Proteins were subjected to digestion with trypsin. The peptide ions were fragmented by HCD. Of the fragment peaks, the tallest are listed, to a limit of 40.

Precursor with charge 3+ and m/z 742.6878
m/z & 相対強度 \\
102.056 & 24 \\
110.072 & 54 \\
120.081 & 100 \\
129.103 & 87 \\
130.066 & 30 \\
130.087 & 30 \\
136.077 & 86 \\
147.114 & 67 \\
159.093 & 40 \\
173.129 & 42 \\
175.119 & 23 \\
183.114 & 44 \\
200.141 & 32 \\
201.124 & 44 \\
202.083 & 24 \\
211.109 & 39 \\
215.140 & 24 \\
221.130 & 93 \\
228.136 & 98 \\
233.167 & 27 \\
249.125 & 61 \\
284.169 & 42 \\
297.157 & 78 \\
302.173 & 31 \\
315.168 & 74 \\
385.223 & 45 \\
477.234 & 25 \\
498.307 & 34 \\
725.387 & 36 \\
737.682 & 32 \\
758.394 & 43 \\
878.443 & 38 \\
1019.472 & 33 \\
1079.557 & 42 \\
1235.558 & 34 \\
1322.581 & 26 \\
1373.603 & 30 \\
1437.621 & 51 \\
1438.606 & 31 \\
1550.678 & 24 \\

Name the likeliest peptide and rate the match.
INSITFLDSSENM[Oxidation]MEITHK
Probability correct: 0.95
Runners-up: INSITFLDSSENMM[Oxidation]EITHK (0.05)
The site of the modification is ambiguous.

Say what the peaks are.
102.06 (imm(E)), 110.07 (imm(H)), 120.08 (imm(F)), 129.10 (y1-H2O), 130.09 (y1-NH3), 147.11 (y1), 173.13 (int(SI-CO)), 183.11 (int(SI-H2O)), 200.14 (a2), 201.12 (int(SI)), 202.08 (int(NS)), 211.11 (b2-NH3), 215.14 (int(IT)), 221.13 (int(TF-CO)), 228.14 (b2), 249.13 (int(TF)), 297.16 (b3-H2O), 302.17 (int(SIT)), 315.17 (b3), 385.22 (y3), 477.23 (int(TFLD)), 498.31 (y4), 758.39 (y6), 1019.47 (y8), 1235.56 (y10), 1322.58 (y11), 1373.60 (y12-CH4SO), 1437.62 (y12), 1550.68 (y13)

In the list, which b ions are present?
b2 and b3.

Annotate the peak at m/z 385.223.
m/z 385.223: y3, the last 3 residues (THK), charge 1+.

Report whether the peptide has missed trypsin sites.
Count: 0.